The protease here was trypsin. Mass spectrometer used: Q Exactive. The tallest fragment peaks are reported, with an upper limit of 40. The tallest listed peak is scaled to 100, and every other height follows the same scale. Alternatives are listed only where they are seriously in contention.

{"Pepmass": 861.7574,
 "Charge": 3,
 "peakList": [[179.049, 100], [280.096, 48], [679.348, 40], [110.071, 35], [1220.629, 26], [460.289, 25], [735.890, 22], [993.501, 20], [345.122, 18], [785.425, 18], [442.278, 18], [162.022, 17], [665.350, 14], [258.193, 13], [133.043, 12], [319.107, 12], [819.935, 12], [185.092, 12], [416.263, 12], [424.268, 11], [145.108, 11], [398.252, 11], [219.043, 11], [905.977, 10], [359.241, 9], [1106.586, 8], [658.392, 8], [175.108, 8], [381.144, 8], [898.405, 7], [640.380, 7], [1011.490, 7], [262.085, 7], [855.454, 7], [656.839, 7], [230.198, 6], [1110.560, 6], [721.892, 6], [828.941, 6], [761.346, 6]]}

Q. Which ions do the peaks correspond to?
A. 179.049 y1 +C(+57.02) | 280.096 y2 +T | 381.144 y3 +T | 258.193 b1 +(+144.10)-L | 359.241 b2 +T | 460.289 b3 +T | 658.392 b5 +PT | 993.501 b8 +YGD | 1106.586 b9 +L | 1220.629 b10 +N | 679.348 b11++ +H | 735.890 b12++ +L | 785.425 b13++ +V | 828.941 b14++ +S | 262.085 y2-H2O | 442.278 b3-H2O | 640.380 b5-H2O | 819.935 b14-H2O++ | 855.454 b15-H2O++ | 905.977 b16-H2O++ | 230.198 a1 | 110.071 imm H | 133.043 imm C(cam) | 145.108 tag ion

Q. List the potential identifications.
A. (+144.10)-LTTPTYGDLNHLVSATMSGVTTC(+57.02) (confident, 99%)